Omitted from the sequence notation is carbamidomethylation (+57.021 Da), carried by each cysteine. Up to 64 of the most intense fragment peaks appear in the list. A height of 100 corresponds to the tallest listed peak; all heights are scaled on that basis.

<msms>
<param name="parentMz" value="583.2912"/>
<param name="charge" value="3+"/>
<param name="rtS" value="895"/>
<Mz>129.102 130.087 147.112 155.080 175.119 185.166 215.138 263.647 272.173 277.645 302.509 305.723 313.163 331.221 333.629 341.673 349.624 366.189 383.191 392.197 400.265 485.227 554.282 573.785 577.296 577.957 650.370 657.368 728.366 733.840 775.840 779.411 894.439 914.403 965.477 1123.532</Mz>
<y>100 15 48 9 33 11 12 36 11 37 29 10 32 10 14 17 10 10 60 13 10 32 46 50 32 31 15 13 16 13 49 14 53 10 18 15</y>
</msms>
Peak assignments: y1 = 147.11 | y6 = 650.37 | y7 = 779.41 | y8 = 894.44 | y9 = 965.48 | b4 = 554.28 | b4^2+ = 277.65 | b5^2+ = 313.16 | b6^2+ = 341.67 | b7^2+ = 392.20 | b9^2+ = 485.23 | y1-H2O = 129.10 | y1-NH3 = 130.09 | b7-H2O^2+ = 383.19
Putative peptide: YRPHAGTADETTTTVK, 99%
Monoisotopic mass: 1746.8537 Da
Precursor mass error: -1.1 ppm
Bonds covered: 8 of 15
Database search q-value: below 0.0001
Source protein: Uncharacterized protein (100118818, A0A7M7G3J6)
Species: Nasonia vitripennis
Observed mass: 1746.852 Da

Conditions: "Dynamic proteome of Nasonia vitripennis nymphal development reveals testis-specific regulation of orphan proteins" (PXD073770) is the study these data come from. Sample species: Nasonia vitripennis. Enzyme used for proteolysis: trypsin. Recorded on Q Exactive HF.